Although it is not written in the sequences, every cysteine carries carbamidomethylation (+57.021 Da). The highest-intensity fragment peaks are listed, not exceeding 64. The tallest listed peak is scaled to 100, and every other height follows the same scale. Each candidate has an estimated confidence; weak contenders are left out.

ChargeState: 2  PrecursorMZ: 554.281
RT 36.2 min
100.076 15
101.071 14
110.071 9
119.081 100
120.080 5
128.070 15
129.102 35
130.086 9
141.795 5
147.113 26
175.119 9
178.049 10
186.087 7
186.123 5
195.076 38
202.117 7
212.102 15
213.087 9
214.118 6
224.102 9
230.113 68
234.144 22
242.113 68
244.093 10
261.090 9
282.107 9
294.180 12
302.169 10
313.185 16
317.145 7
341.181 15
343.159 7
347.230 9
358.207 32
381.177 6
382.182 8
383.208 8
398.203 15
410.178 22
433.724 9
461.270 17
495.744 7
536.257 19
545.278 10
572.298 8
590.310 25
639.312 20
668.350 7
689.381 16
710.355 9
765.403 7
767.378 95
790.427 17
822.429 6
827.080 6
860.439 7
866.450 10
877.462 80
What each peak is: 100.076 (a1) | 110.071 (Imm-H) | 128.070 (b1) | 129.102 (y1-H2O) | 130.086 (y1-NH3) | 147.113 (y1) | 186.087 (int(GAG)) | 214.118 (a2) | 224.102 (b2-H2O) | 242.113 (b2) | 313.185 (a3) | 341.181 (b3) | 358.207 (y3) | 381.177 (b4-NH3) | 398.203 (b4) | 433.724 (y9 2+) | 545.278 (precursor-H2O 2+) | 710.355 (y7) | 767.378 (y8) | 866.450 (y9)
Peptide: (fo)-VNVGAGSHPNK (0.90)
Modifications: formylation on the N-terminus
Share of listed intensity explained: 39%
Cleavages seen: 6 of 10
Protein match: Filamin-A (Flna, Q8BTM8)
Residues: 761-771
Species: Mus musculus
Residues the ladder does not order: A5-H8, P9-N10

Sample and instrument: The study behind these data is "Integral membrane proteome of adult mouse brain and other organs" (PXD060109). The sample was sourced from Mus musculus. The sample: genotype: wild type; material: spleen; extract: integral membrane fraction (carbonate-extracted); time: adult. Proteins were digested with trypsin.